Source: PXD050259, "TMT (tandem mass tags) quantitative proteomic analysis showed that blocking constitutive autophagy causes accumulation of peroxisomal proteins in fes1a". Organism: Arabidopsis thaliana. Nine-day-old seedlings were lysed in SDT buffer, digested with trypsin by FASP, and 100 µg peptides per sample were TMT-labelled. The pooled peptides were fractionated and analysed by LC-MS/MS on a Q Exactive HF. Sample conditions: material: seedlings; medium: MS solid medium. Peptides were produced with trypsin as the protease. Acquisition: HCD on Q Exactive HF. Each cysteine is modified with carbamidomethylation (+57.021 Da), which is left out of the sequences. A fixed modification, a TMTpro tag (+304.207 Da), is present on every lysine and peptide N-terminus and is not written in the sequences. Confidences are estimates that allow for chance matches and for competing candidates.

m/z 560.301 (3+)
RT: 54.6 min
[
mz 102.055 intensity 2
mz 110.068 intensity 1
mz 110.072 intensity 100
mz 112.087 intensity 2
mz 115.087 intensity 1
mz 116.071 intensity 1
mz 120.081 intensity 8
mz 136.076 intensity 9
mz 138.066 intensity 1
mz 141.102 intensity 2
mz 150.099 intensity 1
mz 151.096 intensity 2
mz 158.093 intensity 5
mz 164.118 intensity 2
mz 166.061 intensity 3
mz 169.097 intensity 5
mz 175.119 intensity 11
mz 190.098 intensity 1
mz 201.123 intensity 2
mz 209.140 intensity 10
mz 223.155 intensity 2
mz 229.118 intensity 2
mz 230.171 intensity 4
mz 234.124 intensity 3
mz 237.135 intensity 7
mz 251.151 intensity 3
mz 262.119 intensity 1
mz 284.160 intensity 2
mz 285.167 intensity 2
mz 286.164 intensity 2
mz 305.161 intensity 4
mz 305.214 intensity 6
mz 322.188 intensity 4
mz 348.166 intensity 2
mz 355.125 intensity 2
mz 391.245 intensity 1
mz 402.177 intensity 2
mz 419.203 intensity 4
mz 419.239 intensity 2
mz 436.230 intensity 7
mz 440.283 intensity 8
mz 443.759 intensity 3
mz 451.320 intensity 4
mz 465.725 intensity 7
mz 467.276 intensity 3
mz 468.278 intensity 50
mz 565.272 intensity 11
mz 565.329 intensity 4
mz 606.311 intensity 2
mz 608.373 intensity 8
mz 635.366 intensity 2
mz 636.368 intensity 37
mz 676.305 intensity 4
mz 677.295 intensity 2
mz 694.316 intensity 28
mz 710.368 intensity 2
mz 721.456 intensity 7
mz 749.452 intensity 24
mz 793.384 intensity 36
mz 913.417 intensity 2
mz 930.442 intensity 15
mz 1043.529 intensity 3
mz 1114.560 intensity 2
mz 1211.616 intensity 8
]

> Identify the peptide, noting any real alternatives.
YPALHVEENFR
Match probability: 99%

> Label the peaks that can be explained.
102.055 is immonium E, 110.072 is immonium H, 112.087 is immonium R-NH3, 120.081 is immonium F, 136.076 is immonium Y, 141.102 is PA-CO internal, 158.093 is y1-NH3, 169.097 is PA internal, 175.119 is y1, 201.123 is VE-CO internal, 209.140 is HV-CO internal, 223.155 is LH-CO internal, 229.118 is VE internal, 234.124 is NF-CO internal, 237.135 is HV internal, 251.151 is LH internal, 262.119 is NF internal, 305.161 is y2-NH3, 305.214 is tag ion, 322.188 is y2, 419.203 is y3-NH3, 419.239 is PALH internal, 436.230 is y3, 440.283 is a1, 443.759 is b5++, 465.725 is y7++, 468.278 is b1, 565.272 is y4, 565.329 is b2, 606.311 is y10++, 608.373 is a3, 636.368 is b3, 676.305 is y5-H2O, 677.295 is y5-NH3, 694.316 is y5, 721.456 is a4, 749.452 is b4, 793.384 is y6, 913.417 is y7-NH3, 930.442 is y7, 1043.529 is y8, 1114.560 is y9, 1211.616 is y10

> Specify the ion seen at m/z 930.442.
mz=930.442; ion=y7; description=the last 7 residues (HVEENFR), charge 1+

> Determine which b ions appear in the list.
b1, b2, b3, b4 and b5.